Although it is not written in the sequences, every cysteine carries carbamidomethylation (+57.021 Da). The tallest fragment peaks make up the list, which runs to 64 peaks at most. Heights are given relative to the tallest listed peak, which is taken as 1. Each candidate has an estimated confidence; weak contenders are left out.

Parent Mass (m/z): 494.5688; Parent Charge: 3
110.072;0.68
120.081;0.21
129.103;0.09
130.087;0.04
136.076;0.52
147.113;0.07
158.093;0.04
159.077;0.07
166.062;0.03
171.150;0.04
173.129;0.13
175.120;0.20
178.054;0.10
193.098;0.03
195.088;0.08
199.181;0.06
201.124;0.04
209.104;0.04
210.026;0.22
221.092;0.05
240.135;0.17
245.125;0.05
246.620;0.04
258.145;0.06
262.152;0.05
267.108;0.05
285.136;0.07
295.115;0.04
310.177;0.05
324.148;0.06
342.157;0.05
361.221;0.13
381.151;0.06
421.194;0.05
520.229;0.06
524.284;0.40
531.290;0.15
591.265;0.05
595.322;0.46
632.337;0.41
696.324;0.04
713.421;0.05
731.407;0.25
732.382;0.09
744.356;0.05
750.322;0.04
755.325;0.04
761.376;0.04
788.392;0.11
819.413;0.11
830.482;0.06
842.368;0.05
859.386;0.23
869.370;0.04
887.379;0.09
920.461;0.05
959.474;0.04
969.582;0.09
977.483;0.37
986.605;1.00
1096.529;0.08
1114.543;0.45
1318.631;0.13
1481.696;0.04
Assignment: YGFHGTSHAYVSR
Probability correct: 99%
Formula: C67H92N20O19
Matched intensity: 56%
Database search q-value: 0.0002
Protein match: Acetate kinase (ackA, A0ABY3Z043)
Position in protein: 182-194
Protein's organism: Streptomyces rimosus
Precursor neutral mass: 1480.685 Da
Order taken from the database: none
Identified fragments: y1 +R 175.120, y2 +S 262.152, y3 +V 361.221, y4 +Y 524.284, y5 +A 595.322, y6 +H 732.382, y7 +S 819.413, y8 +T 920.461, y9 +G 977.483, y10 +H 1114.543, y12 +GF 1318.631, b2 +YG 221.092, b7 750.322, b8 +H 887.379, y1-NH3 158.093, y2-NH3 245.125, y9-H2O 959.474, y10-H2O 1096.529, b8-H2O 869.370, a2 193.098, a8 859.386, precursor 1481.696, int(GT) 159.077, int(HG) 195.088, int(HA) 209.104, int(FH) 285.136, int(GFH) 342.157, immonium H 110.072, immonium F 120.081, immonium Y 136.076

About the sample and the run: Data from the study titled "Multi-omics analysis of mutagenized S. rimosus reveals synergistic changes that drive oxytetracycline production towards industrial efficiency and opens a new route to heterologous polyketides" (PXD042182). The sample is from Streptomyces rimosus subsp. rimosus. Sample details: material: cells. The protein sample was treated with trypsin for digestion. MS/MS acquired on Q Exactive HF. Multiply charged fragments may be listed at their singly charged m/z, since the data were charge-deconvoluted.